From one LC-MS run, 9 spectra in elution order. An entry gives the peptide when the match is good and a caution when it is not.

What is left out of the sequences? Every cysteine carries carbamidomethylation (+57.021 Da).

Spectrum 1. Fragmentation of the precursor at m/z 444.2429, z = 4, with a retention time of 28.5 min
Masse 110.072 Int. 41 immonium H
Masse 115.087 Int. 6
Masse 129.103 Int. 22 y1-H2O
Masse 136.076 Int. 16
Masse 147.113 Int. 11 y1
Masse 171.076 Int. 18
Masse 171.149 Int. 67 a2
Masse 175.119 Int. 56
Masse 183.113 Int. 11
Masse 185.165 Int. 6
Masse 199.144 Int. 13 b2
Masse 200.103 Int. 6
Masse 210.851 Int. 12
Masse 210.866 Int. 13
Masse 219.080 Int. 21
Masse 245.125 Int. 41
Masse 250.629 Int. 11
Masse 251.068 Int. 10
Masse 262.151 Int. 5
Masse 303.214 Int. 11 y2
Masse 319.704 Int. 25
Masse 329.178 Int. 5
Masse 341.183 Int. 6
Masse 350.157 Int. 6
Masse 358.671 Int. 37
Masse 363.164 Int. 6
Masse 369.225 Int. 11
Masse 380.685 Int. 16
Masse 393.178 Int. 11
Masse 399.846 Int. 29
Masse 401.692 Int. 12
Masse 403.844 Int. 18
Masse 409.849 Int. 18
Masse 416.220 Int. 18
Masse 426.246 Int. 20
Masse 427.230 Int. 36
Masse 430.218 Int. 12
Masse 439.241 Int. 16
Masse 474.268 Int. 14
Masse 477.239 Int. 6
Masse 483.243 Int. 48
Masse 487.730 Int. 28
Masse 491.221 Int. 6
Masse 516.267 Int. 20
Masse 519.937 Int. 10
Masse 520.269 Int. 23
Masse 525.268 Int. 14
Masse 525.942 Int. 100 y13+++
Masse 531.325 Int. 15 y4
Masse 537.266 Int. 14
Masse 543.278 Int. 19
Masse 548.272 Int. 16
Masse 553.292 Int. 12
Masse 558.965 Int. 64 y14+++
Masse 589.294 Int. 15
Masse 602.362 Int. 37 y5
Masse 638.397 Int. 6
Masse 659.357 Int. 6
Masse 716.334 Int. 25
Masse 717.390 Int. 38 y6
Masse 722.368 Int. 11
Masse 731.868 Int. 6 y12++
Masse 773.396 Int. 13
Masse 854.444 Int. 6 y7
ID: VVLNRHNSHDALDRK, 99%
Precursor mass error: +1.7 ppm
Protein's organism: Homo sapiens

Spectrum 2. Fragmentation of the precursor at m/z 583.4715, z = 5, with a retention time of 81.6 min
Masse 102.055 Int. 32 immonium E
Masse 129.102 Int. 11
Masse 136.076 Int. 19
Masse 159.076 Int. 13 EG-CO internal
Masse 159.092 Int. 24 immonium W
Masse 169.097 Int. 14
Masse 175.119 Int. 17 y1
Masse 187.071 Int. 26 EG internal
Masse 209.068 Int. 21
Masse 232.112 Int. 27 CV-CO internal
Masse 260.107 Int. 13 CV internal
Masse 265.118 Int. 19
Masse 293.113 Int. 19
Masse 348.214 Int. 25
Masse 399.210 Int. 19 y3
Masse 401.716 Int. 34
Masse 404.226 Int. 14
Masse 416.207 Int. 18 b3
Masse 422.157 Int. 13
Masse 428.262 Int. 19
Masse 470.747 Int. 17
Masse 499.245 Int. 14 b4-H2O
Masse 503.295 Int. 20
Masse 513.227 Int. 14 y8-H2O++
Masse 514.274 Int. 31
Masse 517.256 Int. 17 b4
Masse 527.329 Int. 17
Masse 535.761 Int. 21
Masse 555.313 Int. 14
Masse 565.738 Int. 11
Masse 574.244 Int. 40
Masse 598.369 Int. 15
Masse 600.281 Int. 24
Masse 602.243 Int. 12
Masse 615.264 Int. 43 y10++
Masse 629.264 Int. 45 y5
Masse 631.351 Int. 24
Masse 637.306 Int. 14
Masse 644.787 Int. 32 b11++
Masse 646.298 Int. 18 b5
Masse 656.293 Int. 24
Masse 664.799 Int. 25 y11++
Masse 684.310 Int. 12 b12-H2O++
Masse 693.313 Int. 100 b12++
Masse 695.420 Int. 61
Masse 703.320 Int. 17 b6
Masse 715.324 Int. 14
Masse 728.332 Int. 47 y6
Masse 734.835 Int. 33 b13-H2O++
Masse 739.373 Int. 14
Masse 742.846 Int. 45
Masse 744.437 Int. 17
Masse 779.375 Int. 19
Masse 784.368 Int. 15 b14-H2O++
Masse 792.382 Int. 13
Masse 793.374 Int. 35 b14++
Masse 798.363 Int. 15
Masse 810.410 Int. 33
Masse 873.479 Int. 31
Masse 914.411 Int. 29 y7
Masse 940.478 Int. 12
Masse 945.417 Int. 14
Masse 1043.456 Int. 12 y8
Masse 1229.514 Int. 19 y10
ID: RCVTEGQGDRQ(deam)PTVVGEEWVDDHSR, 55% or RCVTEGQ(deam)GDRQPTVVGEEWVDDHSR, 45%
Localization is not certain.
Protein's organism: Homo sapiens

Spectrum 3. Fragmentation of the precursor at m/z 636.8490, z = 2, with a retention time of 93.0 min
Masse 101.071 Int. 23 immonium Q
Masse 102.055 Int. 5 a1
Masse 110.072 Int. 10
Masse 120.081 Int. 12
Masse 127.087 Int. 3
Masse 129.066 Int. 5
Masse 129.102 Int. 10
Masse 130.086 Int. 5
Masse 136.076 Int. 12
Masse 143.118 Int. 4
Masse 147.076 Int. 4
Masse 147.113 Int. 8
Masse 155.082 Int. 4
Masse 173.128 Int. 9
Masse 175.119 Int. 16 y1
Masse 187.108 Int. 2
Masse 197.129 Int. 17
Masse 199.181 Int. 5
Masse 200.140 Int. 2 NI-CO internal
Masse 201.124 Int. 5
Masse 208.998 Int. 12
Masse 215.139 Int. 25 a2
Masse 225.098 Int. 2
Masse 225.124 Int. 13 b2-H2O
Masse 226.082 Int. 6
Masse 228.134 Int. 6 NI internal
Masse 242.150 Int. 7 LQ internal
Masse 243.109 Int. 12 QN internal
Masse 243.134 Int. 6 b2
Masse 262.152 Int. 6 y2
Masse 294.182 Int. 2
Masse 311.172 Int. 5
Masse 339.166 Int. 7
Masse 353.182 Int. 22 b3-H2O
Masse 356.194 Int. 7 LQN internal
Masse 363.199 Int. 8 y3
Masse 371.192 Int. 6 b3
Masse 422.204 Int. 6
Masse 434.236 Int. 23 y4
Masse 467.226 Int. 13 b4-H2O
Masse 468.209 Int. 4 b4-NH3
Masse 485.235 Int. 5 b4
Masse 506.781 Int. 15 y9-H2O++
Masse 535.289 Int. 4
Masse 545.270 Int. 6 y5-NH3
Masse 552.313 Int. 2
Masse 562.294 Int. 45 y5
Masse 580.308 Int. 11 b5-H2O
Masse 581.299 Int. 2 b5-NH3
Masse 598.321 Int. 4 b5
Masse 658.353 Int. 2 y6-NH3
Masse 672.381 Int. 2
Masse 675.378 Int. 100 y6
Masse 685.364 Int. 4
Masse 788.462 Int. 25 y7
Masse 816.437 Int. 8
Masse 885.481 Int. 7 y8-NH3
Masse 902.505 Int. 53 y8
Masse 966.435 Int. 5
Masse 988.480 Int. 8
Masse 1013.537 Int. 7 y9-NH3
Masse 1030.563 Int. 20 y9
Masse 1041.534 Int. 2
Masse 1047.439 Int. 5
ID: Q(deam)LQNIIQATSR, 99%
Precursor mass error: +0.1 ppm
Protein's organism: Homo sapiens

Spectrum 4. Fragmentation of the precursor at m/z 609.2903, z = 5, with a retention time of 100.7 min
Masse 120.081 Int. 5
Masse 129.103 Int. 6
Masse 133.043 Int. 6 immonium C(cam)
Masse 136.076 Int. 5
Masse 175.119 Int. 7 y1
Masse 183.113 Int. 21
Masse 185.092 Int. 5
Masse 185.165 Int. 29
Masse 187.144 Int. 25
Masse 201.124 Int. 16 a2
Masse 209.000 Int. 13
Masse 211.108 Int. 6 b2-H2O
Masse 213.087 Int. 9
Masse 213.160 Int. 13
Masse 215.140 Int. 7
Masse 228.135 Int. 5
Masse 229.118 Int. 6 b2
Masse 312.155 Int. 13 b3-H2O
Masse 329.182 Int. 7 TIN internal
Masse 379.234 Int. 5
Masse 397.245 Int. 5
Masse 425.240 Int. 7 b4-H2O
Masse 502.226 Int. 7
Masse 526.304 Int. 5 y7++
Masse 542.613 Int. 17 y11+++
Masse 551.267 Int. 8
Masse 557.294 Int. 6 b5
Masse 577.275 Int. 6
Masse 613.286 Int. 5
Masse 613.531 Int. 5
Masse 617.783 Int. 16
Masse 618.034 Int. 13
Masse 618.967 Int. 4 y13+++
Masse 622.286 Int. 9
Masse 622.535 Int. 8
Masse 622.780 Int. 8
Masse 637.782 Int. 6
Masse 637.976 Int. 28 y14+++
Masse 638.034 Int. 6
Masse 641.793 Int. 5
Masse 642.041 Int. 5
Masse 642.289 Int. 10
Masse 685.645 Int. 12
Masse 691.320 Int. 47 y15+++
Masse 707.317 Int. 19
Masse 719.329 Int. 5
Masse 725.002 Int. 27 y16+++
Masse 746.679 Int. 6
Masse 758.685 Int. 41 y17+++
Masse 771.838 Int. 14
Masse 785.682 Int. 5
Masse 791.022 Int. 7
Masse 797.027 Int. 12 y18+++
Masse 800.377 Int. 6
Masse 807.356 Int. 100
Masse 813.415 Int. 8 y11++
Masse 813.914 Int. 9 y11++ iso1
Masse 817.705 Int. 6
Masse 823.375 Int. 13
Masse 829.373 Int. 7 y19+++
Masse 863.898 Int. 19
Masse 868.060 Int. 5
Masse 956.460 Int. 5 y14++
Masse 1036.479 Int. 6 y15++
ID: EVTINPDTTCGNDWVCEHRWRQIR, 90%
Precursor mass error: +5.5 ppm

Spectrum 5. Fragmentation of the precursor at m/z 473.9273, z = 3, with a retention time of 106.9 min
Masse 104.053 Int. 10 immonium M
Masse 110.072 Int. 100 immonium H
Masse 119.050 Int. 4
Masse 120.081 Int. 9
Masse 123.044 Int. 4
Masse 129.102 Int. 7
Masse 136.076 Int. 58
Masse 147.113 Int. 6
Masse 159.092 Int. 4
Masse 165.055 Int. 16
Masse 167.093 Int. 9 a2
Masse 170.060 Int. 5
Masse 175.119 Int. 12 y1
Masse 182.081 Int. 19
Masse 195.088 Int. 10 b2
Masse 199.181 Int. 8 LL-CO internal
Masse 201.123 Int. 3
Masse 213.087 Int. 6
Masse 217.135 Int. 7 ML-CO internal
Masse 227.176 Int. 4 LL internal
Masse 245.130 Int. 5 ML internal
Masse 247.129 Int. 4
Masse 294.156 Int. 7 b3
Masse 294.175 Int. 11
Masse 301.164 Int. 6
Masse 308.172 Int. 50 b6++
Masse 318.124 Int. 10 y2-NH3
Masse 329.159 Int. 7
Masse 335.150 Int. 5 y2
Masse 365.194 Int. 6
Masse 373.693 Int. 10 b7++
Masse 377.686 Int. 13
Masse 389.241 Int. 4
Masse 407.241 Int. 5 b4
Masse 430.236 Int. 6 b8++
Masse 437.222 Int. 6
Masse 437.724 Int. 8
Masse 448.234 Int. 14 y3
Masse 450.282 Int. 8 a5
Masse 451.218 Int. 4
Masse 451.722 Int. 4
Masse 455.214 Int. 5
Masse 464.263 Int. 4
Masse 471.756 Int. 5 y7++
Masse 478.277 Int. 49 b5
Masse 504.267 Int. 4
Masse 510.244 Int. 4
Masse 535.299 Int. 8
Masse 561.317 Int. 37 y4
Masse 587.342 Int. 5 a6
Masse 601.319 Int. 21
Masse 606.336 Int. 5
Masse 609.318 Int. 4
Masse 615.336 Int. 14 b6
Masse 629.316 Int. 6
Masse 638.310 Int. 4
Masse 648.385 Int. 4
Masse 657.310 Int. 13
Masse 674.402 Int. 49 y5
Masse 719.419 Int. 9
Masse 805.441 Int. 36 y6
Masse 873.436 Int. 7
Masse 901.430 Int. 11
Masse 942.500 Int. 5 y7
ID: HGVLAHMLLICR, 99%
Precursor mass error: -2.7 ppm
Protein's organism: Homo sapiens

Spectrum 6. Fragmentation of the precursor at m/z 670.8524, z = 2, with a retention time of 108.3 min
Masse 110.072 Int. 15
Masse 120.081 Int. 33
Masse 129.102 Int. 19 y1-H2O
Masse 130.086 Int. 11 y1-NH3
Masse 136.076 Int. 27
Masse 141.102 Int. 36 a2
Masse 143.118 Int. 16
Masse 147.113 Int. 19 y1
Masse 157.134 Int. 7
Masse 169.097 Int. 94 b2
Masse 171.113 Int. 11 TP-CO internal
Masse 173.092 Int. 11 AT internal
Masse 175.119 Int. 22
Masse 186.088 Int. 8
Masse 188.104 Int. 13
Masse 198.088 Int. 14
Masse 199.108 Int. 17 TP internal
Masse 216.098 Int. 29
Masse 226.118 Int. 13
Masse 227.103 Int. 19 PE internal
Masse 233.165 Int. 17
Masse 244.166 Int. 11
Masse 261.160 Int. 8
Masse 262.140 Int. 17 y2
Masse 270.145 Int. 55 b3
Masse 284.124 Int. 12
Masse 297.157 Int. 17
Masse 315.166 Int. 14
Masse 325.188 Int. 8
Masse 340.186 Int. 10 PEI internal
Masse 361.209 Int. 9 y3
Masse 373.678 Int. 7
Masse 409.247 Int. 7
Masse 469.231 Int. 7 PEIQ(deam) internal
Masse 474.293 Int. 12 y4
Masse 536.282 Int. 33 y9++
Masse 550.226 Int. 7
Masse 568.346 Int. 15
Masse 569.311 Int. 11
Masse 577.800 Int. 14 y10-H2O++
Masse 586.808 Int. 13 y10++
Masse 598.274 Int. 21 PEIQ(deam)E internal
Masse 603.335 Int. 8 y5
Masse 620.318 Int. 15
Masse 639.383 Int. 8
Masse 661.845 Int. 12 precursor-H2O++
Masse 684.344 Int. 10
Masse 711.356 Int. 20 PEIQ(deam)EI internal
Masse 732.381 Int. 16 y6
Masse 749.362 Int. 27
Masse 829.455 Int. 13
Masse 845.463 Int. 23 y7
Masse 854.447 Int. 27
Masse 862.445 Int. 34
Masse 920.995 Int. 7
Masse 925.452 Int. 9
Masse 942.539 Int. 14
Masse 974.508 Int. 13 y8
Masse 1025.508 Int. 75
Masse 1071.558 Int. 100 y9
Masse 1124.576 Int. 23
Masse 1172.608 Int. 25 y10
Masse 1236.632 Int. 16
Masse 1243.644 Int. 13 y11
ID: PATPEIQ(deam)EIVDK, 99%
Precursor mass error: +2.3 ppm
Protein's organism: Homo sapiens

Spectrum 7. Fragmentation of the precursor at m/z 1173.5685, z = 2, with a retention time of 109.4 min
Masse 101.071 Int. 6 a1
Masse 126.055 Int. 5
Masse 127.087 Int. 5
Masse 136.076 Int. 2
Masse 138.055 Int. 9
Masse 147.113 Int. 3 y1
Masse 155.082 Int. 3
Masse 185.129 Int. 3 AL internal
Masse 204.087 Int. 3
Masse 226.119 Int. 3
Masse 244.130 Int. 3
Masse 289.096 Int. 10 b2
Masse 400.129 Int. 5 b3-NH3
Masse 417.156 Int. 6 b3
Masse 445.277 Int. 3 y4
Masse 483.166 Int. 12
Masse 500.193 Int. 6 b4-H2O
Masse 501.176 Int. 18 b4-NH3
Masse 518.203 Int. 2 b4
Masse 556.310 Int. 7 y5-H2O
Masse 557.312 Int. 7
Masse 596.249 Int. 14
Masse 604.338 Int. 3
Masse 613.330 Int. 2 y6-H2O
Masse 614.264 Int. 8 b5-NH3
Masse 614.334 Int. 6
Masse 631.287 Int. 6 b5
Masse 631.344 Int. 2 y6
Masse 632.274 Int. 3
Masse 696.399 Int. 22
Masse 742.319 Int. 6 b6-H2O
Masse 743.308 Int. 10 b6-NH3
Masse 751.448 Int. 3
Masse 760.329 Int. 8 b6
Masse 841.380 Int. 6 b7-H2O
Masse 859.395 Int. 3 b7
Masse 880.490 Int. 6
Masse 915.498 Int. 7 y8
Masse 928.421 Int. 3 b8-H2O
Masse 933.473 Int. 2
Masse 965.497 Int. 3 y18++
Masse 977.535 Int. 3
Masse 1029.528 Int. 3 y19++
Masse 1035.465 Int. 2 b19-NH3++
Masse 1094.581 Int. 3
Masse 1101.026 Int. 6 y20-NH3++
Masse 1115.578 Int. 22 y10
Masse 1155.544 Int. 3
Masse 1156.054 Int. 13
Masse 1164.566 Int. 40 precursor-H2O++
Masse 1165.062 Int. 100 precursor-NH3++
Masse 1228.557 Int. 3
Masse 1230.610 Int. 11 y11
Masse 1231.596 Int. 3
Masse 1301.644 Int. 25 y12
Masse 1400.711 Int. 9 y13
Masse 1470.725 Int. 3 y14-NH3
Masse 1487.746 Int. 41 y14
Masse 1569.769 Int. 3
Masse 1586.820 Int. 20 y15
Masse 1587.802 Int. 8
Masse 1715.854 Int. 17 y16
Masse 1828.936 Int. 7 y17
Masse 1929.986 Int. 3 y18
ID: QCQTLQ(deam)VSVADAEQRGENALK, 99%
Precursor mass error: -2.4 ppm
Protein's organism: Homo sapiens

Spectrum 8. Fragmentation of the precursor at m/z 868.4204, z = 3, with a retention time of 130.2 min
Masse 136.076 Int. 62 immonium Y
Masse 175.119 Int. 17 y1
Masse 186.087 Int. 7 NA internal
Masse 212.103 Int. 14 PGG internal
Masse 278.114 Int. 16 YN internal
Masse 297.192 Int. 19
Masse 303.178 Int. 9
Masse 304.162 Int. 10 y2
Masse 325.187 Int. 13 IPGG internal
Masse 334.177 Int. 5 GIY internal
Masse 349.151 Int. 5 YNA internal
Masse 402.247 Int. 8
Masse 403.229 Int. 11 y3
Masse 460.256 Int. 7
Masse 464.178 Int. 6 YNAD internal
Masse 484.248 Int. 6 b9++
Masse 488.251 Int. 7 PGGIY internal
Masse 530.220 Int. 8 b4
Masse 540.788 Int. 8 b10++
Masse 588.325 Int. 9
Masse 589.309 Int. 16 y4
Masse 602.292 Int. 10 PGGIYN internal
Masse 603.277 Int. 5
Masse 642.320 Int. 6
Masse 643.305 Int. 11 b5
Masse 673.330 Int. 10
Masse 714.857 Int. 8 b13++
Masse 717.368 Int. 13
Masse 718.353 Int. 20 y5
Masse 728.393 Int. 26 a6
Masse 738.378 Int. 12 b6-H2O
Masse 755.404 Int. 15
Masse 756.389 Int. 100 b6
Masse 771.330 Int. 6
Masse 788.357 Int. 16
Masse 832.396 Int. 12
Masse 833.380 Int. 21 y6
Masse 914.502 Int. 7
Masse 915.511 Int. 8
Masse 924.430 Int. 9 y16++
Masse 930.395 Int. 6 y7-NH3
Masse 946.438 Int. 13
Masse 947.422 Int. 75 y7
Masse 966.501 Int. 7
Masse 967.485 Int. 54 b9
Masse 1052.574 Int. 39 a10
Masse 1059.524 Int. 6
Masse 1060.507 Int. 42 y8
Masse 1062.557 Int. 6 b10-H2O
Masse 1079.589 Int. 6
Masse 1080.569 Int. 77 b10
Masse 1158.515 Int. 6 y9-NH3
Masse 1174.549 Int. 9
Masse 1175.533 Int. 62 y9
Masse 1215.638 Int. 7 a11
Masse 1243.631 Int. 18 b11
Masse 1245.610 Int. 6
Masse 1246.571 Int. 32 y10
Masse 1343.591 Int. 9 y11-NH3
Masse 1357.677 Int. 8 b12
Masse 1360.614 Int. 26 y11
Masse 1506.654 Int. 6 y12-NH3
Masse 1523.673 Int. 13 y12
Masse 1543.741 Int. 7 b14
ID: EEDRIIPGGIYNADLNDEWVQ(deam)R, 80% or EEDRIIPGGIYNADLN(deam)DEWVQR, 15%
Localization is not certain.
Protein's organism: Homo sapiens

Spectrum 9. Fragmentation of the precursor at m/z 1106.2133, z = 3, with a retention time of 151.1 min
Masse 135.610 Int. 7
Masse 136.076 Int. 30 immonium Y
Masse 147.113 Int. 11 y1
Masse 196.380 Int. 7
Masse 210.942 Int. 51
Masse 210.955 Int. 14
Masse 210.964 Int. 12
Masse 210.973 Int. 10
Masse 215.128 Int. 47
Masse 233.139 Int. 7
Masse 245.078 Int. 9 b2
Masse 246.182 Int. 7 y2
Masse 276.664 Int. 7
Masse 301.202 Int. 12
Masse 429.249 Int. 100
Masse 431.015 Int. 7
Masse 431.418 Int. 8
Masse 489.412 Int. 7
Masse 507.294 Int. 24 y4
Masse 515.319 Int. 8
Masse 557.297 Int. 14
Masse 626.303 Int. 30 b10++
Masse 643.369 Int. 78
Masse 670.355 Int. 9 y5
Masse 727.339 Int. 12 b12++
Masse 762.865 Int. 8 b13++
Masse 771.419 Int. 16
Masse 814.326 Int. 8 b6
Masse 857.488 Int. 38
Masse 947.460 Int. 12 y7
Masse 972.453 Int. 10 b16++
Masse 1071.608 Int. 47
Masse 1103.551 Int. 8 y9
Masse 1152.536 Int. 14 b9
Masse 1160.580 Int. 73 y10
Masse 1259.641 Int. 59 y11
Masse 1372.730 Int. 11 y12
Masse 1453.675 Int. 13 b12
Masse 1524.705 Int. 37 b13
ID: DEYYSRPLQVMAAYQQIVGGVNYYFNVK selected as M+1, 90%
Protein's organism: Homo sapiens

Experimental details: Organism: Homo sapiens. Sample conditions: material: stimulated saliva; extract: LysC and trypsin digest; method: nano-LC C18 reversed phase, Q Exactive HF, top12 DDA HCD. Digestion enzyme: trypsin. Acquired with HCD fragmentation.